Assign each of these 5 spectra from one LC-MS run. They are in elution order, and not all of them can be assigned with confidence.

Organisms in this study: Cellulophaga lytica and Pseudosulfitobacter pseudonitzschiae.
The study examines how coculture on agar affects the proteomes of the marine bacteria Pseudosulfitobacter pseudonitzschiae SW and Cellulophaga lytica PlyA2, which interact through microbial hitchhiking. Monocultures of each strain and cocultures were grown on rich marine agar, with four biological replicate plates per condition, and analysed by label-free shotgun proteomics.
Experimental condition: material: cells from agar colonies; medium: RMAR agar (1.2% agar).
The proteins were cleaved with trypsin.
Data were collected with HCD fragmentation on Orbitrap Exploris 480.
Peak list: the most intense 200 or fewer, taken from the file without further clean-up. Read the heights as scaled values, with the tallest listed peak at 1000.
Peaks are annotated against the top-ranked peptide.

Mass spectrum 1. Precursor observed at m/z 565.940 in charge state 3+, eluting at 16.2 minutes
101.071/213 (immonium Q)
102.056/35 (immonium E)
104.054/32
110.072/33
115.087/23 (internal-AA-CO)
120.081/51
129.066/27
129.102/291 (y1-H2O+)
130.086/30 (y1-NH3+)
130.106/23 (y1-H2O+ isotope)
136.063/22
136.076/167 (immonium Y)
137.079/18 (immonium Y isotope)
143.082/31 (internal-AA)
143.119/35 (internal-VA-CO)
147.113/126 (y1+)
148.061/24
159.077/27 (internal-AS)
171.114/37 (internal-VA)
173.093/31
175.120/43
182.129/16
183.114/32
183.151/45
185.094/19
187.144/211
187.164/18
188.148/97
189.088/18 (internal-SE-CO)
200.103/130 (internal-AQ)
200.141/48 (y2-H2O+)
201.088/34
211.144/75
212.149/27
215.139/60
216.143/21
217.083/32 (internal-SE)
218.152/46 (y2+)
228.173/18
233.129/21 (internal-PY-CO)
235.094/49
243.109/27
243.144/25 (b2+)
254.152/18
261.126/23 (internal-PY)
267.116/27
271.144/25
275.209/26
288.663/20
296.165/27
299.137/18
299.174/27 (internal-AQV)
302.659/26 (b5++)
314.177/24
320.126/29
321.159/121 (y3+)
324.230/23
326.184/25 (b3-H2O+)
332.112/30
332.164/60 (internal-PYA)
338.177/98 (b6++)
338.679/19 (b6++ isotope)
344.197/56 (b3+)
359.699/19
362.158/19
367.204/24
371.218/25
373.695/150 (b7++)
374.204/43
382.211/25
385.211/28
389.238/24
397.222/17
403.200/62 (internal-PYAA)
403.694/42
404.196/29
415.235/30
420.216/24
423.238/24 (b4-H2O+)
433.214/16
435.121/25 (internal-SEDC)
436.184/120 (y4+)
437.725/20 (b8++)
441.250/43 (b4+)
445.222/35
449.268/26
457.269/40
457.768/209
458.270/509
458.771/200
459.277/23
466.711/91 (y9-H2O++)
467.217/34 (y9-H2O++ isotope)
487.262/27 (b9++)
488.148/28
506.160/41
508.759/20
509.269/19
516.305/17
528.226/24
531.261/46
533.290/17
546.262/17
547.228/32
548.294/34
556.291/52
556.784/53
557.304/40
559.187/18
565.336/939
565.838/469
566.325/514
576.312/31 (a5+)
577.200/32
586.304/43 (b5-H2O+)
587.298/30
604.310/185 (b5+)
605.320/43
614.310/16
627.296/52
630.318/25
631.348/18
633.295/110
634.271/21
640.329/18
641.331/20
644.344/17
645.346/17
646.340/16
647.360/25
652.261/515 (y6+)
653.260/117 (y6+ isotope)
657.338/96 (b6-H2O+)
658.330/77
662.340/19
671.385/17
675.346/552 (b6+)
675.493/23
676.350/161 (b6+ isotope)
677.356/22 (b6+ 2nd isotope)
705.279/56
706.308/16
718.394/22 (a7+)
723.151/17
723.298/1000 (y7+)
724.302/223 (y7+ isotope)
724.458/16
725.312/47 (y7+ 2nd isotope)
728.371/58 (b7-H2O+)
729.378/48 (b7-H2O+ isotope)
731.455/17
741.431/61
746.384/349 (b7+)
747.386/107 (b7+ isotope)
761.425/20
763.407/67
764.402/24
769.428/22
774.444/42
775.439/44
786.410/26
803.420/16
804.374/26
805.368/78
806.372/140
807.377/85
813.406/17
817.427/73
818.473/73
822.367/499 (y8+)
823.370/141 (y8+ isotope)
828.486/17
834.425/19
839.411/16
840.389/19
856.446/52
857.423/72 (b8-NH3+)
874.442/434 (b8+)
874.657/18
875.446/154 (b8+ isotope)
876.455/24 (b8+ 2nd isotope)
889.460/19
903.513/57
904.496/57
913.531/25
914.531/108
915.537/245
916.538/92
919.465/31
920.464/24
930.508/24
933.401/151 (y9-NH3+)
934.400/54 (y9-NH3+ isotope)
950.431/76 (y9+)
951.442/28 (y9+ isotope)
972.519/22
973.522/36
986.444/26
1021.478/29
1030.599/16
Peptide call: KNTPYAAQVASEDCAK
ID confidence: probable
Could also be: none

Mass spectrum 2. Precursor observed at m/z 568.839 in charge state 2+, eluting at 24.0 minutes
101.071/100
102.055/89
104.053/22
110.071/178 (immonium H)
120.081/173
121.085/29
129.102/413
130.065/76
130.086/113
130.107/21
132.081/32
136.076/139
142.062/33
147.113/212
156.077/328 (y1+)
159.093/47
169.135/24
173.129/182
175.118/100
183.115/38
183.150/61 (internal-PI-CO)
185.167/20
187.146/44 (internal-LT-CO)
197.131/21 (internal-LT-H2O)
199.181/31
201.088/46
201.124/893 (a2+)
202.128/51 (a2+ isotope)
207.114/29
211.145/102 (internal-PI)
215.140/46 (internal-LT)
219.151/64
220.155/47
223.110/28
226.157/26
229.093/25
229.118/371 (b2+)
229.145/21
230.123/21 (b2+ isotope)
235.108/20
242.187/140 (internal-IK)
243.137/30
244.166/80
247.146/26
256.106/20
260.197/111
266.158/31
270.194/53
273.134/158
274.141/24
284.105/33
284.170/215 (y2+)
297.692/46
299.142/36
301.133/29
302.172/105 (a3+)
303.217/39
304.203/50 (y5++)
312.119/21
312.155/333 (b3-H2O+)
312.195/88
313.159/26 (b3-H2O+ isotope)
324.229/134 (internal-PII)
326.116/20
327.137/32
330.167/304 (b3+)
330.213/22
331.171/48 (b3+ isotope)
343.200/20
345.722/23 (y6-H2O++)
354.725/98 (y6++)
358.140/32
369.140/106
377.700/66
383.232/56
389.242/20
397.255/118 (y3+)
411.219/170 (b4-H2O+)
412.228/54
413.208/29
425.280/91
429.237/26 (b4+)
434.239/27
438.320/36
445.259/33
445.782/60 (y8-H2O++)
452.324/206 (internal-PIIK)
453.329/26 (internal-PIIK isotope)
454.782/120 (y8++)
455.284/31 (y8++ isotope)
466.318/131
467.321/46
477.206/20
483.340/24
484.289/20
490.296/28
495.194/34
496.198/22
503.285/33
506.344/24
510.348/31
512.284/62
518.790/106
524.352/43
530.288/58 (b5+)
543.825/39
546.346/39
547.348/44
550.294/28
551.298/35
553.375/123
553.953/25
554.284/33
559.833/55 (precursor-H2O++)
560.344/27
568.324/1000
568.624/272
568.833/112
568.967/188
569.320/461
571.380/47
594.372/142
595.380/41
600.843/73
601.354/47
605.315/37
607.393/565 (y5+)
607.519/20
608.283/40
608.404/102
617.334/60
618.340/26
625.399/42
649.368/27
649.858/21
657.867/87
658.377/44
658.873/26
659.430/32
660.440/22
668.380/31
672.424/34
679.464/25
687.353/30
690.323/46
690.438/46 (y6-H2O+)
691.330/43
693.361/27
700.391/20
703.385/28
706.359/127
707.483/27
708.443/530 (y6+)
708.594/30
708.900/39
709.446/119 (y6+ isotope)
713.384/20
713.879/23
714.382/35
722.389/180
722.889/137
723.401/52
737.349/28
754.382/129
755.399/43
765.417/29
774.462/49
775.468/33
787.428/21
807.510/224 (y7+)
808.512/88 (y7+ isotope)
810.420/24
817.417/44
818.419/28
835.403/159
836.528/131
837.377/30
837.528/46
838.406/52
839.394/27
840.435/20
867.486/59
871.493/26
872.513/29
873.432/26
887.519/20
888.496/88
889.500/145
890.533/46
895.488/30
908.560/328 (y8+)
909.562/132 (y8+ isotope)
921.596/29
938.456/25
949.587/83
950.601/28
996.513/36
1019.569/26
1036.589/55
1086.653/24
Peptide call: DLTVTPIIKH
ID confidence: confident
Could also be: none
Mods: none | Molecular formula: C52H89N13O15 | Backbone bonds with an ion: 7 of 9 | Termini: one end was not made by the enzyme

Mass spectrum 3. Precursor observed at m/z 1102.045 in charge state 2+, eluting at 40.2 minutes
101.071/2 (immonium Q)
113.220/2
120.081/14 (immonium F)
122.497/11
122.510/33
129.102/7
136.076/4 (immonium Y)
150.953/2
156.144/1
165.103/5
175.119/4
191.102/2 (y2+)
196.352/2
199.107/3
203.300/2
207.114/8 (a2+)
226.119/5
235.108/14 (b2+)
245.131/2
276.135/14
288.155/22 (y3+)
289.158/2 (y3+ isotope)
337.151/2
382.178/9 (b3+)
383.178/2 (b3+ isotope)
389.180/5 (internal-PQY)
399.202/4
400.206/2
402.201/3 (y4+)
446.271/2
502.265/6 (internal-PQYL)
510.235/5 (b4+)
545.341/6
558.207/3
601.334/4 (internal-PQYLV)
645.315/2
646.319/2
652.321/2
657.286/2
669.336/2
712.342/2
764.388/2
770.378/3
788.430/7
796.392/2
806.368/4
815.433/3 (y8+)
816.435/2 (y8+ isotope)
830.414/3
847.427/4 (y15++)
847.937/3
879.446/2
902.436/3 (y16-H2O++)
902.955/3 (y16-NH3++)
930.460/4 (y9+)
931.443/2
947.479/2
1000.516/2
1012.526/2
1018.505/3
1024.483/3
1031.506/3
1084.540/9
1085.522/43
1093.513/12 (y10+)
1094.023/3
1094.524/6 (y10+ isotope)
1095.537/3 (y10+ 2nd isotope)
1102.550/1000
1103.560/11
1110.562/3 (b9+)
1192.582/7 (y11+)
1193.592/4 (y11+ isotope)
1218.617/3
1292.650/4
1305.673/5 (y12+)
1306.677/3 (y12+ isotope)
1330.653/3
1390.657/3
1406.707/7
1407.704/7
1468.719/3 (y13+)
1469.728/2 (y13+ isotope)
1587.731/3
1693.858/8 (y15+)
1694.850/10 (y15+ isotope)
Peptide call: SFFQPQYLVYDKDGLNPTA
ID confidence: confident
Could also be: none
Mods: none | Molecular formula: C103H147N23O31 | Backbone bonds with an ion: 12 of 18 | Termini: one end was not made by the enzyme

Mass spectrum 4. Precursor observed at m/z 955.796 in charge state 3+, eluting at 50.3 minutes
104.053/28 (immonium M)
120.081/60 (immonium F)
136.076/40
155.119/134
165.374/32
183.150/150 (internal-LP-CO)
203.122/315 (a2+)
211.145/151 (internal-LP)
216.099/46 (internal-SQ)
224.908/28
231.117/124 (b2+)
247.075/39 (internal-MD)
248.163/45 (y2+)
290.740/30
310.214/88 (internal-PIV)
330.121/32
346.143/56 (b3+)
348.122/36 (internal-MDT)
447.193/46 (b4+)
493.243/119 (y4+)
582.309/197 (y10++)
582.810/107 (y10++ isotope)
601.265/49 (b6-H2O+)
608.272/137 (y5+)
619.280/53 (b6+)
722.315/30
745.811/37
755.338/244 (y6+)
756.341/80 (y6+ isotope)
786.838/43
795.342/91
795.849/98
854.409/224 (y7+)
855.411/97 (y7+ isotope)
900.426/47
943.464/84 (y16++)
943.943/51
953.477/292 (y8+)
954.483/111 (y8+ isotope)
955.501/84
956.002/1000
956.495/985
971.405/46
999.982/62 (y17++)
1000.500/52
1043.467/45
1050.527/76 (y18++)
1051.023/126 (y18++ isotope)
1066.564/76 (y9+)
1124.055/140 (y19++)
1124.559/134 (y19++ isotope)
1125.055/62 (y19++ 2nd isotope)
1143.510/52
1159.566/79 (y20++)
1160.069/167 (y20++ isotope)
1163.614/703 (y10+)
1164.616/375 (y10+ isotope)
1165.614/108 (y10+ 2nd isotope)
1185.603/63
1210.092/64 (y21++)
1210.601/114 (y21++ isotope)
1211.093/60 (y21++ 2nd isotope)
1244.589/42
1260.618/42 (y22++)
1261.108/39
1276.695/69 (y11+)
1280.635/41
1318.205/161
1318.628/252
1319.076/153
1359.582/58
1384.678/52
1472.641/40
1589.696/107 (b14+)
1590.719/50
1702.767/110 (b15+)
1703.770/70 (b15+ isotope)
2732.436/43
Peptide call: VMDTTAFTLSQENELPIVVFDMNTK with a sodium ion in place of a proton (+21.982 Da) (unlocalised)
ID confidence: probable
Could also be: none

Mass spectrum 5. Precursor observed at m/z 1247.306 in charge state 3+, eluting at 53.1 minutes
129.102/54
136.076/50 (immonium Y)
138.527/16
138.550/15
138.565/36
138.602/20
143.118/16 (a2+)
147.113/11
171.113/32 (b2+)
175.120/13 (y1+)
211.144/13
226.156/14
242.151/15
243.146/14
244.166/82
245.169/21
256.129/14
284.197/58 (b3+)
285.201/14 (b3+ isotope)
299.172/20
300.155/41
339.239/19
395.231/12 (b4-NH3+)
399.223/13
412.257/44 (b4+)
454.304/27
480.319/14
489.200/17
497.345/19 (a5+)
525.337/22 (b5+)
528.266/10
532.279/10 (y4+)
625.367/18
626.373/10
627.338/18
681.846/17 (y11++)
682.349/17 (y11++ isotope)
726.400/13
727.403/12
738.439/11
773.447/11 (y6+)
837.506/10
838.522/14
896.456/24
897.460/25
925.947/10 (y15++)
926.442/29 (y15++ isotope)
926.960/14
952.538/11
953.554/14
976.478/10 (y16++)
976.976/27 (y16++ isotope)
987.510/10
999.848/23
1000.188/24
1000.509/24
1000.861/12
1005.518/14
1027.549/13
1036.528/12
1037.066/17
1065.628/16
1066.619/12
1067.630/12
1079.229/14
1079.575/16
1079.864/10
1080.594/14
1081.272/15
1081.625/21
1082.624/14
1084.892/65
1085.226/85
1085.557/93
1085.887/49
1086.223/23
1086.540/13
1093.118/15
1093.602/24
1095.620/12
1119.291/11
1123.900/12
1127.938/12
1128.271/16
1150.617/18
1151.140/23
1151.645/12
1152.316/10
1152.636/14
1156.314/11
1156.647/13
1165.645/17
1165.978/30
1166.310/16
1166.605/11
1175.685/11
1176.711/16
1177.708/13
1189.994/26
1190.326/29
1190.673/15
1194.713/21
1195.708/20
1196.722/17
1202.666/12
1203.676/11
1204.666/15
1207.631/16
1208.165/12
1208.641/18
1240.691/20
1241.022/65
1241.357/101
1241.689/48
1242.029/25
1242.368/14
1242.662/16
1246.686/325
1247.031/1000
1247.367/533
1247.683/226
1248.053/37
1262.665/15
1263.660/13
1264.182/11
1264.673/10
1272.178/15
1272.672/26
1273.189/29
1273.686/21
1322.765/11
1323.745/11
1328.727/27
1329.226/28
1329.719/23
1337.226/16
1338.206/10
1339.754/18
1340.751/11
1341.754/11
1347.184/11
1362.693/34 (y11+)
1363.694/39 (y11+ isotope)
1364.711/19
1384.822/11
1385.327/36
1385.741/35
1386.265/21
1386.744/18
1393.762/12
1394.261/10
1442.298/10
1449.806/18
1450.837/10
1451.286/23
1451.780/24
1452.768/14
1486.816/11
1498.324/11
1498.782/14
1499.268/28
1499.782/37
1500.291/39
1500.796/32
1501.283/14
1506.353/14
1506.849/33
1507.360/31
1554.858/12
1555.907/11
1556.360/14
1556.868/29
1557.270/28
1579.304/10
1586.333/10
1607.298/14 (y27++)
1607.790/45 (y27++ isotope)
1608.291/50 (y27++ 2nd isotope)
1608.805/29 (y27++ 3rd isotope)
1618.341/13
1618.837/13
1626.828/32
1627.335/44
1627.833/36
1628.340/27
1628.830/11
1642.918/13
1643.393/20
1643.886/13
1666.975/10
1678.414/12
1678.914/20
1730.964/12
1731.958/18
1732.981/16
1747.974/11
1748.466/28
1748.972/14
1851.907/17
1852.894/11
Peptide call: LGIQLPFNYGISEQLITPEFDPVYDDLKLEDR as its M+2 isotope
ID confidence: unlikely
Could also be: LGIQLPFN(+0.98)YGISEQLITPEFDPVYDDLKLEDR as its M+1 isotope (unlikely); LGIQLPFNYGISEQ(+0.98)LITPEFDPVYDDLKLEDR as its M+1 isotope (unlikely)
The 1 Da shift has two readings: isotope or deamidation.